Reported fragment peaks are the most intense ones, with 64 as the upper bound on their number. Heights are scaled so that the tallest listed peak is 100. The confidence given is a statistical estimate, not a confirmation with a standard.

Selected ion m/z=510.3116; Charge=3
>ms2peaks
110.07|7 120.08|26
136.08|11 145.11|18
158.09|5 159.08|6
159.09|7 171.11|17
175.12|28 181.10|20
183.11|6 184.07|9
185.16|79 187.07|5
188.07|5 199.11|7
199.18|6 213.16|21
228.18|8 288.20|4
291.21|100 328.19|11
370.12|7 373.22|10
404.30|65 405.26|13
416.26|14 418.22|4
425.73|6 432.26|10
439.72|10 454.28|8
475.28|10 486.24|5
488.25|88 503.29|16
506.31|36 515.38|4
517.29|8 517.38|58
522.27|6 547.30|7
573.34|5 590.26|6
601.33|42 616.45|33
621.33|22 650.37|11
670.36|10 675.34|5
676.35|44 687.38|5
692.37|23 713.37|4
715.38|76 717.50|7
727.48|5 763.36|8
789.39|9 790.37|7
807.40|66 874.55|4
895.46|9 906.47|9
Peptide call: [+144.1021]-LDDINPTVLIK[+144.1021]
Assignment confidence: 99%
Mods: an iTRAQ 4-plex tag on the N-terminus and an iTRAQ 4-plex tag on K11
Molecular formula: C64[13C]6H121N15[15N]2O20
Calculated monoisotopic mass: 1527.9116 Da
Error: +0.9 ppm
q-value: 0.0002
Protein: Prostaglandin G/H synthase 2 (Ptgs2, Q05769)
Position in protein: 588-598
Organism: Mus musculus
Order not shown by the fragments: L1-D2
Assigned peaks: y1 291.21; b3 488.25; internal-VL-CO 185.16; b5 715.38; y2 404.30; y3 517.38; b4 601.33; y4 616.45; internal-VL 213.16; internal-PT-H2O 181.10; cleaved tag 145.11; internal-PT-CO 171.11; b2 373.22; b7-H2O 895.46; internal-PT 199.11; y5 717.50; a5 687.38; a4 573.34

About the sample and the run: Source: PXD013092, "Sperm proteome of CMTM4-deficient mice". The analysed material came from Mus musculus. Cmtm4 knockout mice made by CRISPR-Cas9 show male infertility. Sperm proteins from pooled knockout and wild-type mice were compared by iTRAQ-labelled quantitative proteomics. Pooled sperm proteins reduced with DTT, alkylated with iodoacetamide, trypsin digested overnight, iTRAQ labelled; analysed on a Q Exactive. Sample conditions: material: sperm; itraq mix: Cmtm4 knockout and wild type. The peptides come from proteins digested with trypsin. The measurements were made on Q Exactive.